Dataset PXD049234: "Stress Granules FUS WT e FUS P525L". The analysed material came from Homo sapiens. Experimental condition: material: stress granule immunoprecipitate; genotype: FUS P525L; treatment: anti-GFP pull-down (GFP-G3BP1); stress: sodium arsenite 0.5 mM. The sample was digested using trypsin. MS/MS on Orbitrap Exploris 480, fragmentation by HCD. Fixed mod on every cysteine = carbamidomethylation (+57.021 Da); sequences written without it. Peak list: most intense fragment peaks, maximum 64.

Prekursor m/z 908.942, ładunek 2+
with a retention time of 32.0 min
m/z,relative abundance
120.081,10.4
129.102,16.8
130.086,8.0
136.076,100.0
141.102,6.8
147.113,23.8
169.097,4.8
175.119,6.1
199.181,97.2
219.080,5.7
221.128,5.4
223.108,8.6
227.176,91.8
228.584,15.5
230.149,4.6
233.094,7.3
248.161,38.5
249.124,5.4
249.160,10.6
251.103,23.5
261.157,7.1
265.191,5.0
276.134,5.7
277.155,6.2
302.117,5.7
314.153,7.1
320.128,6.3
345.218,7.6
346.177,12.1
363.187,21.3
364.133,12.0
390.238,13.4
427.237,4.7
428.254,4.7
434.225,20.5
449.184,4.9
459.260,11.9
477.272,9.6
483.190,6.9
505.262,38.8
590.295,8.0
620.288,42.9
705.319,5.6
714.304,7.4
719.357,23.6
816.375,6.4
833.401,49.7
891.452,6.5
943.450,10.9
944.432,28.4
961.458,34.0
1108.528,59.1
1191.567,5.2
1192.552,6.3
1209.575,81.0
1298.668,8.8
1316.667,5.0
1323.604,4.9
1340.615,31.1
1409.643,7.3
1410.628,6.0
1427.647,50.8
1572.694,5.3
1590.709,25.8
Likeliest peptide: LLYSMTFQNVDAADTK (99%)
Calculated monoisotopic mass: 1815.8713 Da
Share of listed intensity explained: 89%
Bond coverage: 14 of 15
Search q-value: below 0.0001
Protein match: Pericentrin (PCNT, O95613)
Organism: Homo sapiens
Neutral mass: 1815.869 Da
Fragment assignments: 120.08 [imm F], 129.10 [y1-18], 130.09 [y1-17], 136.08 [imm Y], 147.11 [y1], 199.18 [a2], 219.08 [int SM], 221.13 [int TF-28], 223.11 [int YS-28], 227.18 [b2], 230.15 [y2-18], 233.09 [int MT], 248.16 [y2], 249.12 [int TF], 249.16 [int LY-28], 251.10 [int YS], 276.13 [int FQ], 277.16 [int LY], 302.12 [int SMT-18], 320.13 [int SMT], 363.19 [y3], 390.24 [b3], 434.23 [y4], 459.26 [b4-18], 477.27 [b4], 483.19 [int YSMT], 505.26 [y5], 590.30 [b5-18], 620.29 [y6], 705.32 [y13-18^2], 719.36 [y7], 816.38 [y8-17], 833.40 [y8], 943.45 [y9-18], 944.43 [y9-17], 961.46 [y9], 1108.53 [y10], 1191.57 [y11-18], 1192.55 [y11-17], 1209.58 [y11], 1340.62 [y12], 1409.64 [y13-18], 1410.63 [y13-17], 1427.65 [y13], 1572.69 [y14-18], 1590.71 [y14]